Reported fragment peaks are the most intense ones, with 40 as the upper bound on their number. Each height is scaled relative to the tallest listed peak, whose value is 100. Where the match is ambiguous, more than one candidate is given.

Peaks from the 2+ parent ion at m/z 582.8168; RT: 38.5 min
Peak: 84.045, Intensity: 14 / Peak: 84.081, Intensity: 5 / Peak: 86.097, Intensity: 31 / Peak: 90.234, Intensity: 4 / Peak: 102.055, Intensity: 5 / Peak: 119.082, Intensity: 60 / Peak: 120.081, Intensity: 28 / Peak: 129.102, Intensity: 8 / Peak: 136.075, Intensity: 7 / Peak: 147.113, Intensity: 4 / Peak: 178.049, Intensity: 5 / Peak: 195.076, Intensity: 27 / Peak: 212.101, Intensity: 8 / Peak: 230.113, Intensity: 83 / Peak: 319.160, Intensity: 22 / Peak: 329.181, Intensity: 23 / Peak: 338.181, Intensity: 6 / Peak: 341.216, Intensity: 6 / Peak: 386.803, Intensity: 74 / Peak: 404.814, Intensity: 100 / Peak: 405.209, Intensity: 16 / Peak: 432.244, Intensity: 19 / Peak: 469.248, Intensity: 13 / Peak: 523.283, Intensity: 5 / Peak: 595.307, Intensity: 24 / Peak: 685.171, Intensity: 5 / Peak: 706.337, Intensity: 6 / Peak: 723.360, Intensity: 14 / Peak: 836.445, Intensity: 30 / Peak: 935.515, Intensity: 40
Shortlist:
1. TQVLQYLGDK | 99%
Modified residues: none | Elemental formula: C52H85N13O17 | Calculated monoisotopic mass: 1163.6186 Da | Bonds covered: 7 of 9 | From protein: DNA-directed RNA polymerase I subunit RPA135 (RPA135, P22138) | Residues the ladder does not order: T1-Q2, G8-D9
Peak identities: 84.045 = Imm-Q-NH3 | 84.081 = Imm-K-NH3 | 86.097 = Imm-L/I | 129.102 = y1-H2O+ | 136.075 = Imm-Y | 147.113 = y1+ | 212.101 = b2-H2O+ | 230.113 = b2+ | 319.160 = y3+ | 329.181 = b3+ | 341.216 = internal QVL | 405.209 = internal LQY | 432.244 = y4+ | 523.283 = y9-H2O++ | 595.307 = y5+ | 706.337 = y6-NH3+ | 723.360 = y6+ | 836.445 = y7+ | 935.515 = y8+

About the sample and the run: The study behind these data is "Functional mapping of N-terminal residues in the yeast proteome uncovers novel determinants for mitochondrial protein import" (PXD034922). Sample: Saccharomyces cerevisiae. Sample details: strain: BY4741; material: cells; genotype: MAK3-protein A tagged; treatment: bait Mak3p (NatC); extract: IgG affinity purification of translating ribosomes (sel-TRAP). Cleavage enzyme: trypsin. The instrument in this experiment was Q Exactive; ions were fragmented by HCD.